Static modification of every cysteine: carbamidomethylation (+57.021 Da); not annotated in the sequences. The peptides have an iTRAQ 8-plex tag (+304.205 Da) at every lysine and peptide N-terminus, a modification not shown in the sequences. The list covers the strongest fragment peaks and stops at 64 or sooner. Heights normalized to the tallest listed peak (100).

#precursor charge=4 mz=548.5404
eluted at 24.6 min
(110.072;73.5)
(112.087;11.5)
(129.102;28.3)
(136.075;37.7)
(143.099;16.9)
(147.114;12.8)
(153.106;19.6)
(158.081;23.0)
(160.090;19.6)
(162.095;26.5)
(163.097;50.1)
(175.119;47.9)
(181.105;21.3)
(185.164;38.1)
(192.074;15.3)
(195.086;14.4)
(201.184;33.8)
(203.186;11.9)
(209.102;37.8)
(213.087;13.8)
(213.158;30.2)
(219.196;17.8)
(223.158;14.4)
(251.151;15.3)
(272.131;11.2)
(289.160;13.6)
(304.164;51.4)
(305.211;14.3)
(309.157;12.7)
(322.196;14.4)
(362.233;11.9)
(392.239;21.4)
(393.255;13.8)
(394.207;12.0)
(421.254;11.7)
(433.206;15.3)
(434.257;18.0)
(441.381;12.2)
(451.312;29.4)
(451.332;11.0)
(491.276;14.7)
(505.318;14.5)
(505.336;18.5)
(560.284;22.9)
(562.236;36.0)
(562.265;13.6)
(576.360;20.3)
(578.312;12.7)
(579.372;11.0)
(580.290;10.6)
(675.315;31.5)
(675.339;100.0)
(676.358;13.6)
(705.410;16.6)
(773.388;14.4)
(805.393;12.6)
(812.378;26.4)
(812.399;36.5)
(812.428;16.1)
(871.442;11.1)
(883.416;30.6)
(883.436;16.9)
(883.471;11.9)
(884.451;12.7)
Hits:
1. SLAETYDDQEGVQK (0.90)
Modifications: only the fixed ones | Elemental formula: C80[13C]14H151N23[15N]2O34 | Monoisotopic mass: 2190.1266 Da | Explained intensity: 12% | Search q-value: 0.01 | Protein: Integrin beta (ITGB2, A0A222NT34) | Organism: Felis catus
Assigned peaks: [(136.075, "immonium Y"), (305.211, "cleaved tag"), (392.239, "b1"), (451.312, "y1"), (505.336, "b2"), (576.360, "b3"), (579.372, "y2"), (705.410, "b4")]

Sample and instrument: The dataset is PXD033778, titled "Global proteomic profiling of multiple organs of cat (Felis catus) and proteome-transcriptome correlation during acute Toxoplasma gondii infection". The sample material stems from Felis catus. The sample: time: 7 days post-infection. The proteins had been digested by trypsin. The mass spectrometer used for acquisition was TripleTOF 5600.